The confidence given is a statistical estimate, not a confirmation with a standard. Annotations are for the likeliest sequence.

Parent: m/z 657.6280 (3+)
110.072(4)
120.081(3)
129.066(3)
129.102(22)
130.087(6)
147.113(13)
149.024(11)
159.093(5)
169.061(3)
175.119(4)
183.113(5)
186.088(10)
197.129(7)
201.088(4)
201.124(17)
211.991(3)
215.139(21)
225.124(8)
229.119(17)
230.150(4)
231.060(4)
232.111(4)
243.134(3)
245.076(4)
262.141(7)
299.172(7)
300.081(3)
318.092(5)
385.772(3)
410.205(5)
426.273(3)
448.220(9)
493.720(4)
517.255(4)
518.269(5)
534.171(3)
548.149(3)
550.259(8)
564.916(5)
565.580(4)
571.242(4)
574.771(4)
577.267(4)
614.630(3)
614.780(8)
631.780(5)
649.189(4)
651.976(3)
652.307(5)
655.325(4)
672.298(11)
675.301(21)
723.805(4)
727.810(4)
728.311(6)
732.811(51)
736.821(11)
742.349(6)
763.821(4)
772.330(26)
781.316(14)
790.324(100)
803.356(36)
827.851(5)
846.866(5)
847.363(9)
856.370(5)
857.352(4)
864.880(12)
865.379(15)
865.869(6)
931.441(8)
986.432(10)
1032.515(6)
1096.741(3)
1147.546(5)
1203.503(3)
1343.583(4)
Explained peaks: 110.072 -> H immonium | 175.119 -> y1 | 215.139 -> a2 | 225.124 -> b2-H2O | 243.134 -> b2 | 299.172 -> internal-LGQ | 410.205 -> b4-H2O | 493.720 -> y8²⁺ | 518.269 -> y4 | 550.259 -> y9²⁺ | 614.780 -> y10²⁺ | 655.325 -> y5 | 672.298 -> y11²⁺ | 727.810 -> y12-H2O²⁺ | 728.311 -> y12-NH3²⁺ | 736.821 -> y12²⁺ | 742.349 -> y6 | 763.821 -> y13-NH3²⁺ | 772.330 -> y13²⁺ | 827.851 -> y14-NH3²⁺ | 856.370 -> y15-NH3²⁺ | 864.880 -> y15²⁺ | 865.379 -> y15²⁺ isotope | 986.432 -> y8 | 1343.583 -> y11
Peptide call: ELGQAEDELDESHNQTR [0.99]
Modifications: none; Molecular formula: C78H123N25O35; Precursor error: +0.4 ppm; Explained intensity: 29%; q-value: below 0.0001; Neutral mass: 1969.862 Da; Residues whose order the peaks leave open: E1-L2, G3-Q4, D10-E11, N14-T16

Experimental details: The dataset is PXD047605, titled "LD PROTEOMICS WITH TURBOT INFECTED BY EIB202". Species: Scophthalmus maximus. Sample details: material: liver lipid droplets; time: 48 hours post-injection; treatment: PBS injection (control). Protein cleavage by trypsin. Instrument: Q Exactive HF, HCD.